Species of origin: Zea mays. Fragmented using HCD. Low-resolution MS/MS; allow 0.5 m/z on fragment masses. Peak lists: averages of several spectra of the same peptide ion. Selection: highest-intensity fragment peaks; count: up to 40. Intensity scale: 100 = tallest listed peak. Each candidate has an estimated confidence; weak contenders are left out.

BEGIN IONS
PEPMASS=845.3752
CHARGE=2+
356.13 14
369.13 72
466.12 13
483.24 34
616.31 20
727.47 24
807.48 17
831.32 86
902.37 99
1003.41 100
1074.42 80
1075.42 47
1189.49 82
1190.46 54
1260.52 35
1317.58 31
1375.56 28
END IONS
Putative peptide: SNNGGADATASMMLHGR
P(correct): 99%
Lower-ranked matches: none found
Formula: C65H108N24O25S2; Explained intensity: 90%; Bonds covered: 8 of 16; Order taken from the database: S1-G4, S11-L14, H15-R17
Annotation:
369.13 → y3
831.32 → y7
902.37 → y8
1003.41 → y9
1074.42 → y10
1189.49 → y11
1260.52 → y12
1317.58 → y13
616.31 → b7
356.13 → b4-NH3
483.24 → b6-H2O
1075.42 → y10 iso1
1190.46 → y11 iso1